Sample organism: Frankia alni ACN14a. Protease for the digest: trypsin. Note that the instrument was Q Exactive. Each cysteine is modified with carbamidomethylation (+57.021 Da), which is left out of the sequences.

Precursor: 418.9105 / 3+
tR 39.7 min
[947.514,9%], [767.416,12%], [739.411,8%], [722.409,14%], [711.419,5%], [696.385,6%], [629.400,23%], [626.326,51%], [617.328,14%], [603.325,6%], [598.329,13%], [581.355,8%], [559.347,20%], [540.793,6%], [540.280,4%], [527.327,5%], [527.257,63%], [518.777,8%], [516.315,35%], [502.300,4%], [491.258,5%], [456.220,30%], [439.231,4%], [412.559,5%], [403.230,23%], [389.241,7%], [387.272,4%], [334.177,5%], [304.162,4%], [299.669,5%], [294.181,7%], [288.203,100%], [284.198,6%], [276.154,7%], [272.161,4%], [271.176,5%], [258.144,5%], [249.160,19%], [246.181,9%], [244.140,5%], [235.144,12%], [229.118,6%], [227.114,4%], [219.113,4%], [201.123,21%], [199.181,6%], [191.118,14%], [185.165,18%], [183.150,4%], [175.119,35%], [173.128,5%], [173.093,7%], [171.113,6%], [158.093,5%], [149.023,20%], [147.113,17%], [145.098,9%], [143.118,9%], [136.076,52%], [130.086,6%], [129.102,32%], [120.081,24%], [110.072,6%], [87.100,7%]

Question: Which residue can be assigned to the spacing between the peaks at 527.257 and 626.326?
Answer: The gap equals 99.069 and corresponds to valine (V), which has a residue mass of 99.068.

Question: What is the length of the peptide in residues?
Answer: Peptide length = 11 residues.

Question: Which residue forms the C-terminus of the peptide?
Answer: Arginine, symbol R.

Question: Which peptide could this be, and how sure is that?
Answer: SRPDAVILDIR
Estimated probability: 99%

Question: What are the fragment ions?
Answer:
288.203,y2
527.257,b5
626.326,b6
516.315,y4
175.119,y1
456.220,b4
403.230,y3
629.400,y5
201.123,int(LD-CO)
598.329,a6
143.118,int(AV-CO)
739.411,b7
171.113,int(AV)
284.198,int(AVI)
229.118,int(LD)
158.093,y1-NH3
271.176,y2-NH3
711.419,a7
244.140,b2
227.114,b2-NH3
Likely also present: IYGILEK, charge 2, m/z 418.25; its peaks: y1 147.113, y2 276.154, b3 334.177, y3 389.241, y5 559.347, y6 722.409